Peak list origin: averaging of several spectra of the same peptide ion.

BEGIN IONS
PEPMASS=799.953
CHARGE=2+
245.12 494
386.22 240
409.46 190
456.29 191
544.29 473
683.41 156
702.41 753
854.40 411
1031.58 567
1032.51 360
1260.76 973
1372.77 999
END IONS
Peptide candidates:
  LLLLDESLSAL(+6)DYK	probable
Monoisotopic mass: 1597.8910 Da | Bonds covered: 4 of 13 | Protein: Spermidine/putrescine import ATP-binding protein PotA (potA, P69874) | Order not shown by the fragments: L3-D5, E6-L8, S9-A10, L11-K14
Ions assigned: 544.29 -> y4, 702.41 -> y6, 1031.58 -> y9, 1372.77 -> y12, 1032.51 -> y9 13C

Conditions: Organism(s): Escherichia coli. Fragmentation | HCD. Expect fragment mass errors of up to 0.5 m/z.